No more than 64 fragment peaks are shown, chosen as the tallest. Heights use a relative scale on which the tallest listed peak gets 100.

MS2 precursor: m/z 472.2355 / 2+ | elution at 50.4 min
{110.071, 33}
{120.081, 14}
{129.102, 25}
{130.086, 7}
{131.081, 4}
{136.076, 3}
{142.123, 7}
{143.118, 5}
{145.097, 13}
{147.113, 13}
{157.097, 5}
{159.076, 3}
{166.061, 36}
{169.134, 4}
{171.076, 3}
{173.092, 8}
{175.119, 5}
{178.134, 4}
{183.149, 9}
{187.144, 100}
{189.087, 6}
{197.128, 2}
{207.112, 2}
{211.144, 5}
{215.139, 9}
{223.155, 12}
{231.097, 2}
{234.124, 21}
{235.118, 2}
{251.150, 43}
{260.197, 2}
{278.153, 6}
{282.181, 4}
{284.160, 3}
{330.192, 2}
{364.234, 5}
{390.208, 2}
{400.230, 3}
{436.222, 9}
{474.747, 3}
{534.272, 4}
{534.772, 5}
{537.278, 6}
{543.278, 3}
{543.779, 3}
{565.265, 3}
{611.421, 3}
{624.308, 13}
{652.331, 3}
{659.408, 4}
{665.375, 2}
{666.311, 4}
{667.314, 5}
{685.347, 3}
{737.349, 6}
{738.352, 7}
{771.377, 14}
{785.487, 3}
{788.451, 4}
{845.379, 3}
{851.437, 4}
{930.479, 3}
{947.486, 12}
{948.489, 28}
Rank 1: TAFSFTNR
Assignment confidence: good
Chemical formula: C42H62N12O13 | Error: +0.5 ppm | Intensity explained: 13% | Cleavages seen: 5 of 7 | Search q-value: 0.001 | Protein match: Vacuolar protein sorting-associated protein 27 (A0A0F7SQR6) | Residues: 179-186 | Residues the ladder does not order: T1-A2, T6-N7
Marked peaks: imm. F (120.081), a2 (145.097), b2 (173.092), y1 (175.119), y3 (390.208), y4 (537.278), y5 (624.308), y6 (771.377)

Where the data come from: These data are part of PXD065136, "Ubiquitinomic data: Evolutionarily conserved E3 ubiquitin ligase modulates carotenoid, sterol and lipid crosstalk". Source organism: Phaffia rhodozyma. Sample details: strain: CBS 6938; genotype: wild type; material: cells; time: 12 h culture; extract: K-ε-GG ubiquitin remnant peptide enrichment. Digest: trypsin. Instrument used: Q Exactive HF-X. Fragmentation used: HCD.